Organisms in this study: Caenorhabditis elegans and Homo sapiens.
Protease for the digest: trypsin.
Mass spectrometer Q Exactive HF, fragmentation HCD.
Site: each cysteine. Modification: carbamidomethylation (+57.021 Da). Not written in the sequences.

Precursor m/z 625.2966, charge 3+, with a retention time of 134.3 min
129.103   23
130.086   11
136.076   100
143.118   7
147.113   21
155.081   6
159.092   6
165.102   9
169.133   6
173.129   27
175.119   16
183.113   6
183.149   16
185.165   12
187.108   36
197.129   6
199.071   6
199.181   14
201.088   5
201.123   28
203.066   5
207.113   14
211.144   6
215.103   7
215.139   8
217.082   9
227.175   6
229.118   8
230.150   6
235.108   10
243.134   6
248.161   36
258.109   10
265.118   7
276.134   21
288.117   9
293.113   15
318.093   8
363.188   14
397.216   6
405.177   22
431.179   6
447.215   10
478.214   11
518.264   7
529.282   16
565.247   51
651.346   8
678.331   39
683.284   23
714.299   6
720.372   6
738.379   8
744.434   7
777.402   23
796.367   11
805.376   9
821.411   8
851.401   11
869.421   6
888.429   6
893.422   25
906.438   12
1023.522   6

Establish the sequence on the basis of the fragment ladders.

With a charge of 3+, the precursor at m/z 625.2966 amounts to 1872.868 Da as a neutral molecule.

From the C-terminus, the y series, with water plus one proton (19.018) as its origin:
y1 147.113: +128.095 = K
y2 248.161: +101.048 = T
y3 363.188: +115.027 = D
y4 478.214: +115.026 = D
y5 565.247: +87.033 = S
y6 678.331: +113.084 = L/I
y7 777.402: +99.071 = V
y8 906.438: +129.036 = E
Step from the last y ion to MH+: 967.44 = unidentified residues

b series, read from the N-terminus, starting from a proton (1.007):
b2 276.134: +275.127 = maybe F + Q, or K + M(+15.99); order not shown
b3 405.177: +129.043 = E
b4 518.264: +113.087 = L/I
b? 805.376: +287.112 = maybe T + W; order not shown

Given the precursor mass, the b ion at 805.376 and the y ion at 906.438 break bonds that are 163.07 apart: Y

Reading, N- to C-terminus: <275.127>EL<287.112>YEVLSDDTK (unresolved stretches are given as masses). I and L are not distinguished.

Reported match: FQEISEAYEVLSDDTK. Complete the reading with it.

The gap of 275.127 is FQ, calculated 275.127.
The gap of 287.112 is SEA, calculated 287.112.
Peptide mass: 1872.863 Da (calculated).

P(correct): 0.99
Assigned peaks:
* 147.113 = y(1)+
* 248.161 = y(2)+
* 363.188 = y(3)+
* 478.214 = y(4)+
* 565.247 = y(5)+
* 678.331 = y(6)+
* 777.402 = y(7)+
* 906.438 = y(8)+
* 276.134 = b(2)+
* 405.177 = b(3)+
* 518.264 = b(4)+
* 805.376 = b(7)+
* 129.103 = y(1)-H2O+
* 130.086 = y(1)-NH3+
* 230.150 = y(2)-H2O+
* 888.429 = y(8)-H2O+
* 173.129 = internal IS-CO
* 183.113 = internal IS-H2O
* 199.071 = internal SE-H2O
* 201.088 = internal EA
* 201.123 = internal IS
* 203.066 = internal SD
* 207.113 = internal AY-CO
* 215.139 = internal EI-CO
* 217.082 = internal SE
* 229.118 = internal EV
* 235.108 = internal AY
* 243.134 = internal EI
* 258.109 = internal QE
* 265.118 = internal YE-CO
* 288.117 = internal SEA
* 293.113 = internal YE
* 318.093 = internal SDD
* 431.179 = internal LSDD
* 136.076 = imm(Y)
Apparently also in the isolation window: DVSLVHSMIPLGSCTMK (3+, m/z 625.65): b(2)+ 215.103, b(6)+ 651.346, y(6)+ 683.284, b(7)+ 738.379, y(7)+ 796.367, b(8)+ 869.421, y(8)+ 893.422